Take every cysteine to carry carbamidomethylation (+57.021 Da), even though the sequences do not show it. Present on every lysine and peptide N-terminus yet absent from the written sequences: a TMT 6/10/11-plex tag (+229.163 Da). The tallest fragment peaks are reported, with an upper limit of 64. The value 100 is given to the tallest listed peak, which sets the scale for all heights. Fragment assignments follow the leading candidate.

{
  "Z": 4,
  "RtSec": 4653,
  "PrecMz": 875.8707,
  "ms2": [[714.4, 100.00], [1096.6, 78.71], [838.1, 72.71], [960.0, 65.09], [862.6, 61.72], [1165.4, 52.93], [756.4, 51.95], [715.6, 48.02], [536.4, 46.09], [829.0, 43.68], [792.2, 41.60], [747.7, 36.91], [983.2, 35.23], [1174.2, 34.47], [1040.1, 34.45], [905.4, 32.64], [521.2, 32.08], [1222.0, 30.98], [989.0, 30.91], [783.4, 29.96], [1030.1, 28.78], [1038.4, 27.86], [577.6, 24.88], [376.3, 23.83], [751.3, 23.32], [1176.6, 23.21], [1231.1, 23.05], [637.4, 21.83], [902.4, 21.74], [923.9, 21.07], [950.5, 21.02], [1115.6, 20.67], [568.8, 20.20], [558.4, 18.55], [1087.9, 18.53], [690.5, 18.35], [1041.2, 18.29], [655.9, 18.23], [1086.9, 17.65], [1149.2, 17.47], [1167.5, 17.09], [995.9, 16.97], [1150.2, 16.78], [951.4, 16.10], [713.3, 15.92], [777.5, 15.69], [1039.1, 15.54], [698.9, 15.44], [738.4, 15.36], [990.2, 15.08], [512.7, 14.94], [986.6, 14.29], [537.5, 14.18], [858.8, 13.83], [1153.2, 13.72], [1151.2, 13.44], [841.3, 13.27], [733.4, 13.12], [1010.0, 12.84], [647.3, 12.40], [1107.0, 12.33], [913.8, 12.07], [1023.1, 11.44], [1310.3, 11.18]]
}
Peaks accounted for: [(376.3, "y1+"), (536.4, "y2+"), (637.4, "y3+"), (751.3, "y4+"), (698.9, "y10++"), (902.4, "y13++"), (1010.0, "y15++"), (1038.4, "y16++"), (558.4, "b3+"), (714.4, "b5+"), (913.8, "b14++"), (1174.2, "b19++"), (733.4, "y4-H2O+"), (986.6, "b15-H2O++"), (1115.6, "b18-H2O++"), (1086.9, "b17-H2O++ or y17-H2O++"), (537.5, "y2+ iso1"), (715.6, "b5+ iso1")]
Suggested sequence: VNDGVCDCCDGTDEYNSGVICENTCK with an M+1 precursor (tentative, 55%); alternatively VN(+0.98)DGVCDCCDGTDEYNSGVICENTCK (speculative, 25%)
Measured neutral mass: 3499.454 Da (M+1 peak)

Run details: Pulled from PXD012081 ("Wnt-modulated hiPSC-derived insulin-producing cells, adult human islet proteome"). Taxon: Homo sapiens. Sample conditions: run type: fraction series; material: hiPSC-derived pancreatic endocrine cells and adult pancreatic islets (mixed in TMT pool); extract: basic pH reversed-phase peptide fraction. Digestion enzyme: trypsin. The mass spectrometer used was Orbitrap Fusion, with CID as the fragmentation method. Low-resolution MS/MS; allow 0.5 m/z on fragment masses.